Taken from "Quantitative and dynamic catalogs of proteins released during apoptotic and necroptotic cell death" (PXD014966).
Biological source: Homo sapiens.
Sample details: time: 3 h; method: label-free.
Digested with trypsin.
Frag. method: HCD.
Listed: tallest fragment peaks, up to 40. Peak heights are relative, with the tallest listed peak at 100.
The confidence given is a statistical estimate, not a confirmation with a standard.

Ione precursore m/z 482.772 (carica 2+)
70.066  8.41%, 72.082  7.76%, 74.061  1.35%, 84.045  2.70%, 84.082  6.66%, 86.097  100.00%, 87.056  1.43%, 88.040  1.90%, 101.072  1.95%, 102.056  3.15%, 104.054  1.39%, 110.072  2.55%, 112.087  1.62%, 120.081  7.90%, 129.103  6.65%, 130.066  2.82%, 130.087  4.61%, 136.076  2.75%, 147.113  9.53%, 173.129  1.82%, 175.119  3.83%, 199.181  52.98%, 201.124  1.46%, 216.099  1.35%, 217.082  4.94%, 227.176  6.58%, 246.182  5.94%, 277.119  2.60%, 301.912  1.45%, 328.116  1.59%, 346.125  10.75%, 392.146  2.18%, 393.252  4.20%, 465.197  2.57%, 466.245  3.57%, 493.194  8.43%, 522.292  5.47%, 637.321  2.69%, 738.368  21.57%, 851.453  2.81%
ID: LITDEFVK
Confidence in the match: 0.99
Modifications: none
Molecular formula: C45H73N9O14
Theoretical neutral mass: 963.5277 Da
Intensity explained: 88%
Precursor neutral mass: 963.529 Da
Identified fragments: immonium V (72.082), immonium T (74.061), immonium E-H2O (84.045), immonium K-NH3 (84.082), immonium L/I (86.097), immonium D (88.040), immonium E (102.056), immonium F (120.081), y1-H2O (129.103), y1-NH3 (130.087), y1 (147.113), a2 (199.181), internal-TD (217.082), b2 (227.176), y2 (246.182), internal-EF (277.119), internal-TDE-H2O (328.116), internal-TDE (346.125), internal-DEF (392.146), y3 (393.252), internal-TDEF (493.194), y4 (522.292), y5 (637.321), y6 (738.368), y7 (851.453)